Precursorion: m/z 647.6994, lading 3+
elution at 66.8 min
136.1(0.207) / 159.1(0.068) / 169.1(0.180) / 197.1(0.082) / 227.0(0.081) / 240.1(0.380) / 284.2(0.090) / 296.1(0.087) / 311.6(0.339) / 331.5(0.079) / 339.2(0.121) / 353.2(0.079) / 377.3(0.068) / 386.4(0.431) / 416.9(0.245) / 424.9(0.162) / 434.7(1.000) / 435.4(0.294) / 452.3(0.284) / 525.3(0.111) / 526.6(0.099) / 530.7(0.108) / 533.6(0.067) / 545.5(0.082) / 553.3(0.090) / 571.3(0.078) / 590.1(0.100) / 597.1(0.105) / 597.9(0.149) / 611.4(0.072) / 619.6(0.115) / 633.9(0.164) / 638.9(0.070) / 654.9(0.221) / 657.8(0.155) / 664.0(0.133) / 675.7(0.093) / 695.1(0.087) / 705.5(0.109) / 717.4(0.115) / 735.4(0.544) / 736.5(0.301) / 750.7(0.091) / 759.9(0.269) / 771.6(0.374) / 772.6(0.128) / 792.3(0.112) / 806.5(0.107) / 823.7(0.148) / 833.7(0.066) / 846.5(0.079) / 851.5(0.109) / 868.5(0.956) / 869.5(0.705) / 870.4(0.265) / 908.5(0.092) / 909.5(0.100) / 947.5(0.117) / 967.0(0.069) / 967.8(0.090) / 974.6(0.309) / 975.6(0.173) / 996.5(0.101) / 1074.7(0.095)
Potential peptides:
1) TPSAPAPIPAAVPPETVVAR	90%
Mods: none | Molecular formula: C88H145N23O26 | Taxon: Methylorubrum extorquens
Annotation:
136.1(0.207) = ? / 159.1(0.068) = ? / 169.1(0.180) = ? / 197.1(0.082) = ? / 227.0(0.081) = ? / 240.1(0.380) = ? / 284.2(0.090) = ? / 296.1(0.087) = ? / 311.6(0.339) = ? / 331.5(0.079) = ? / 339.2(0.121) = b4-H2O / 353.2(0.079) = ? / 377.3(0.068) = ? / 386.4(0.431) = y7²⁺ / 416.9(0.245) = ? / 424.9(0.162) = ? / 434.7(1.000) = y8²⁺ / 435.4(0.294) = ? / 452.3(0.284) = b10²⁺ / 525.3(0.111) = b6 / 526.6(0.099) = ? / 530.7(0.108) = ? / 533.6(0.067) = ? / 545.5(0.082) = y5 / 553.3(0.090) = ? / 571.3(0.078) = ? / 590.1(0.100) = ? / 597.1(0.105) = ? / 597.9(0.149) = ? / 611.4(0.072) = ? / 619.6(0.115) = ? / 633.9(0.164) = ? / 638.9(0.070) = ? / 654.9(0.221) = ? / 657.8(0.155) = ? / 664.0(0.133) = ? / 675.7(0.093) = ? / 695.1(0.087) = ? / 705.5(0.109) = ? / 717.4(0.115) = b8-H2O / 735.4(0.544) = b8 / 736.5(0.301) = b8+i / 750.7(0.091) = ? / 759.9(0.269) = ? / 771.6(0.374) = y7 / 772.6(0.128) = y7+i / 792.3(0.112) = ? / 806.5(0.107) = ? / 823.7(0.148) = ? / 833.7(0.066) = ? / 846.5(0.079) = ? / 851.5(0.109) = y8-NH3 / 868.5(0.956) = y8 / 869.5(0.705) = ? / 870.4(0.265) = ? / 908.5(0.092) = ? / 909.5(0.100) = ? / 947.5(0.117) = ? / 967.0(0.069) = ? / 967.8(0.090) = y9 / 974.6(0.309) = b11 / 975.6(0.173) = b11+i / 996.5(0.101) = ? / 1074.7(0.095) = ?

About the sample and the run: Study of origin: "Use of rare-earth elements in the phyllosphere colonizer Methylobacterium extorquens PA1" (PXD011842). Sample from Methylorubrum extorquens PA1. Recorded for this sample: strain: PA1; material: bacterial cells; setting: in planta (Arabidopsis thaliana phyllosphere). Proteolysis: trypsin. Fragmentation: HCD; instrument: Orbitrap Fusion. Low-resolution MS/MS; allow 0.5 m/z on fragment masses.